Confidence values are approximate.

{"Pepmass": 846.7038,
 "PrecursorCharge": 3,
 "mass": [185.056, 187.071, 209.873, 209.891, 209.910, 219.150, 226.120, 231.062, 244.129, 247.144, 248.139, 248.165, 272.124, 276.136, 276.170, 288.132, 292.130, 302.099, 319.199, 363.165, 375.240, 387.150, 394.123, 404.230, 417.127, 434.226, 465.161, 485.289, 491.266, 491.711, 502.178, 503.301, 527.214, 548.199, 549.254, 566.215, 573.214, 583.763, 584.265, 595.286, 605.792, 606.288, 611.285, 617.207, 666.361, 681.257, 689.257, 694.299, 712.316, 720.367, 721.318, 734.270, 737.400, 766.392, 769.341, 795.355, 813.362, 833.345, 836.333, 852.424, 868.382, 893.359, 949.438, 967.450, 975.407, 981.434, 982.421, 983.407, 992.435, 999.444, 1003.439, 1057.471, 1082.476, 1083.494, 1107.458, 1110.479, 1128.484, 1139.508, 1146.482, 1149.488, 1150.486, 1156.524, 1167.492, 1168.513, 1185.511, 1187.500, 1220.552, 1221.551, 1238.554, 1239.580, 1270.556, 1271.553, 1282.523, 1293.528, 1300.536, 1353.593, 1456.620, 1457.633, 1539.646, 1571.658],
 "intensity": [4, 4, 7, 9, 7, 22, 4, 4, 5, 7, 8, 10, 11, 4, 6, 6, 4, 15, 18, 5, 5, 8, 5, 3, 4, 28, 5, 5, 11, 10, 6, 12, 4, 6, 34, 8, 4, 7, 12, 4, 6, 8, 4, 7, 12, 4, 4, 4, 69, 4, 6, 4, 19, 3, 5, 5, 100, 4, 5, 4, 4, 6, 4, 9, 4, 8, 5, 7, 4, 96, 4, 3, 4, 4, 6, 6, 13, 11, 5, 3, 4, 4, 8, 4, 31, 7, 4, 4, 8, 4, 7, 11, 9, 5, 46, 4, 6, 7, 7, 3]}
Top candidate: VFKQYAN[+0.9840]DN[+0.9840]GVDGEWTYDDATK (almost certain, 99%)
Modified residues: deamidation on N7 and deamidation on N9
Molecular formula: C112H156N26O42
Calculated monoisotopic mass: 2537.0870 Da
Precursor mass error: +1.0 ppm
Share of listed intensity explained: 76%
Bond coverage: 19 of 21
Residues the ladder does not order: V1-F2, T21-K22
Identified fragments: 187.071 [internal AN[+0.9840]]; 219.150 [a2]; 231.062 [internal N[+0.9840]D]; 247.144 [b2]; 248.165 [y2]; 272.124 [internal N[+0.9840]GV]; 276.170 [internal FK]; 288.132 [internal WT]; 292.130 [internal QY]; 302.099 [internal AN[+0.9840]D]; 319.199 [y3]; 363.165 [internal QYA]; 375.240 [b3]; 387.150 [internal DN[+0.9840]GV]; 394.123 [internal YDD]; 404.230 [internal FKQ]; 417.127 [internal AN[+0.9840]DN[+0.9840]]; 434.226 [y4]; 465.161 [internal YAN[+0.9840]D]; 485.289 [b4-H2O]; 491.266 [internal KQYA]; 491.711 [y8-NH3++]; 503.301 [b4]; 549.254 [y5]; 611.285 [b11-NH3++]; 666.361 [b5]; 694.299 [y6-H2O]; 712.316 [y6]; 720.367 [b6-NH3]; 737.400 [b6]; 795.355 [y7-H2O]; 813.362 [y7]; 852.424 [b7]; 949.438 [b8-H2O]; 967.450 [b8]; 981.434 [y8-H2O]; 982.421 [y8-NH3]; 999.444 [y8]; 1082.476 [b9]; 1083.494 [b9 isotope]; 1128.484 [y9]; 1139.508 [b10]; 1146.482 [y20++]; 1167.492 [y10-H2O]; 1168.513 [y10-H2O isotope]; 1185.511 [y10]; 1187.500 [b21-H2O++]; 1220.552 [b11-H2O]; 1221.551 [b11-NH3]; 1238.554 [b11]; 1282.523 [y11-H2O]; 1300.536 [y11]; 1353.593 [b12]; 1456.620 [y13]; 1457.633 [y13 isotope]; 1539.646 [b14]; 1571.658 [y14]

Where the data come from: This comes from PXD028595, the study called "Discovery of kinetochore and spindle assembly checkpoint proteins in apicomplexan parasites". organism=Plasmodium berghei anka. Sample details: strain: ANKA; extract: immunoprecipitation (on-bead digest). MS/MS acquired on Q Exactive HF.